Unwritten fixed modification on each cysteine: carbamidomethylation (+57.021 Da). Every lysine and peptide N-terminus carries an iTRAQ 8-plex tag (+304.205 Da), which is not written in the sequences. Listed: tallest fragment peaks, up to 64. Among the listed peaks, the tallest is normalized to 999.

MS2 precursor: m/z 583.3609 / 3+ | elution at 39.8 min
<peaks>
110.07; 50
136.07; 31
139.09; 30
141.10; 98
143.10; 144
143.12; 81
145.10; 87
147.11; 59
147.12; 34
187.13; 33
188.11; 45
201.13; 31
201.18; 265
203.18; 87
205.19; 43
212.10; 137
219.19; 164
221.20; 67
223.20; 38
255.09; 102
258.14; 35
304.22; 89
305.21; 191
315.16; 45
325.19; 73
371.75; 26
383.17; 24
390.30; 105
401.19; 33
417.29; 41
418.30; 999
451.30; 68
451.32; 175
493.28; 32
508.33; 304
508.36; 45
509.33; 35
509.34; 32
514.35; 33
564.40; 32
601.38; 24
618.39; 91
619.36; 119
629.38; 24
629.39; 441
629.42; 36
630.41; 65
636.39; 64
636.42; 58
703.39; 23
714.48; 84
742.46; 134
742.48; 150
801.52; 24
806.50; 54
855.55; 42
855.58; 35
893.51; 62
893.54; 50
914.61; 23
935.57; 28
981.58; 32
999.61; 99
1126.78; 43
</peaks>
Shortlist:
1. LPNLLSGLQGK - 0.99
Formula: C65[13C]14H138N20[15N]2O21
Monoisotopic mass: 1747.0817 Da
Bonds covered: 9 of 10
Measured neutral mass: 1747.061 Da
Peak labels: y_1+ = 451.32, y_2+ = 508.33, y_3+ = 636.39, y_5+ = 806.50, y_6+ = 893.54, b_1+ = 418.30, b_3+ = 629.39, b_4+ = 742.48, b_5+ = 855.55, b_7+ = 999.61, y_3-H2O+ = 618.39, a_1+ = 390.30, a_4+ = 714.48, int. LSG = 258.14, int. PNL = 325.19, whole tag = 305.21

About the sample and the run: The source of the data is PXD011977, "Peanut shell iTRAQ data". The specimen is from Arachis hypogaea. The sample: run type: fraction series; material: shell; extract: high-pH reversed-phase peptide fraction; itraq channels: mixed treatment conditions. Protease for the digest: trypsin. Instrument used: TripleTOF 5600.